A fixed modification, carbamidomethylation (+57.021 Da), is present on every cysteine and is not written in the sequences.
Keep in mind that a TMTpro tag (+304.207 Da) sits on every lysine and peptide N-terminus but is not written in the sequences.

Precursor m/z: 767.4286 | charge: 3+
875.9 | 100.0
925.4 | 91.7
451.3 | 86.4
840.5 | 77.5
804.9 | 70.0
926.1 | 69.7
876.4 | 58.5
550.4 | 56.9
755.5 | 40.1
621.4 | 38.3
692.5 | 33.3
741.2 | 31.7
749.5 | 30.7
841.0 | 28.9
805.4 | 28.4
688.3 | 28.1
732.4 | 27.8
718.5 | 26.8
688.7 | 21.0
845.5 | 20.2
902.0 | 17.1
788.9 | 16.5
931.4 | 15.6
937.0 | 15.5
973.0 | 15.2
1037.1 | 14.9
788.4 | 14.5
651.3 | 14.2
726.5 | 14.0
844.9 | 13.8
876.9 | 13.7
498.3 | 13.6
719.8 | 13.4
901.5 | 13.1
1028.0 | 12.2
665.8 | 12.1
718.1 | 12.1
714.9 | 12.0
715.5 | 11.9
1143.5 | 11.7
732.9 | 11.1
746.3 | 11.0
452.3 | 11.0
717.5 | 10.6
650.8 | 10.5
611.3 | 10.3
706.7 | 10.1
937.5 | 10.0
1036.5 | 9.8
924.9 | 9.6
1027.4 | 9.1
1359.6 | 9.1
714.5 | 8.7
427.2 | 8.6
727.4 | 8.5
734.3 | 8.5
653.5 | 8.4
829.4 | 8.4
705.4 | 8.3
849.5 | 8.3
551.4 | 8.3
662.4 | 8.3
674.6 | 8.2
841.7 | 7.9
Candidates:
#1 LADAGYEGELDAVAAVK	0.90
Molecular formula: C90[13C]14H168N20[15N]4O33
Matched intensity: 46%
Protein: Uncharacterized protein (KY5_4916c, A0A291QEM2)
Taxon: Streptomyces formicae
Fragment matches:
  451.3 y1
  550.4 y2
  621.4 y3
  692.5 y4
  732.4 b5
  662.4 b10++
  719.8 b11++
  755.5 b12++
  804.9 b13++
  840.5 b14++
  875.9 b15++
  925.4 b16++
  653.5 b10-H2O++
  452.3 y1 13C
  551.4 y2 13C

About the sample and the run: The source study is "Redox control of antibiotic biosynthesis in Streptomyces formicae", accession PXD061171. Organism of origin: Streptomyces formicae. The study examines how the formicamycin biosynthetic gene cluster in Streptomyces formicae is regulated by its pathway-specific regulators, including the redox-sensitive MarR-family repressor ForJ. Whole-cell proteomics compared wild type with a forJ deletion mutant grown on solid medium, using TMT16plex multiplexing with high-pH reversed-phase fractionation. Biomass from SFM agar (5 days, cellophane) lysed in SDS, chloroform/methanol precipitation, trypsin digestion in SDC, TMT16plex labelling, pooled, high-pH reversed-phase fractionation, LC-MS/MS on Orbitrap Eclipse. The sample: material: whole-cell biomass; medium: SFM agar; time: 5 days growth. Digested with trypsin. Acquired on Orbitrap Eclipse with CID. Fragments were measured at unit resolution, so match them within 0.5 m/z.